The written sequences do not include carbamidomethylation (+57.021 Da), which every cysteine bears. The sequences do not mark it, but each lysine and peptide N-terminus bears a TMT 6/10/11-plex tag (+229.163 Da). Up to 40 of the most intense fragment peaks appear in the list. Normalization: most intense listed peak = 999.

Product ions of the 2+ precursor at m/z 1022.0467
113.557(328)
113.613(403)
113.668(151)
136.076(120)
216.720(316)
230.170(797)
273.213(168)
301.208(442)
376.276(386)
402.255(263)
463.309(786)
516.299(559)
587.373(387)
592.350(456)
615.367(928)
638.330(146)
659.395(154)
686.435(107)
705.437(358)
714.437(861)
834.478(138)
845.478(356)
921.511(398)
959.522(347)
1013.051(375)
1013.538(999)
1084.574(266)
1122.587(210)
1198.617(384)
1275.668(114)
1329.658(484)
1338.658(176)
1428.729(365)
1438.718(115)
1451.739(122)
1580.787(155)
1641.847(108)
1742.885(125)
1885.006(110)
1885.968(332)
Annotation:
mz,ion
376.276,y1
463.309,y2
592.350,y3
705.437,y4
834.478,y5
921.511,y6
1084.574,y7
1198.617,y8
1329.658,y9
1428.729,y10
1641.847,y12
1742.885,y13
301.208,b1
402.255,b2
516.299,b3
615.367,b4
714.437,b5
845.478,b6
959.522,b7
1122.587,b8
1338.658,b10
1451.739,b11
1580.787,b12
273.213,a1
587.373,a4
1013.051,parent-H2O²⁺
1013.538,parent-NH3²⁺
136.076,imm. Y
230.170,tag ion
Candidate: ATNVVMNYSEIESK
Chance of being right: 0.99
Formula: C83[13C]8H149N19[15N]2O29S; Mass error: +1.4 ppm; Matched intensity: 83%; Cleavages seen: 13 of 13; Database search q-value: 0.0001; Species: Rattus norvegicus; Precursor neutral mass: 2042.079 Da; Stretches of unproven order: none

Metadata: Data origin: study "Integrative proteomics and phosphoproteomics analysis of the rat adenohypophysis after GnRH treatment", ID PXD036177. Sample from Rattus norvegicus. Experimental condition: material: adenohypophysis; multiplexed conditions: negative control and GnRH (gonadorelin) treated. The peptides result from digestion with trypsin. The measurements used Q Exactive HF as the mass spectrometer and HCD for fragmentation.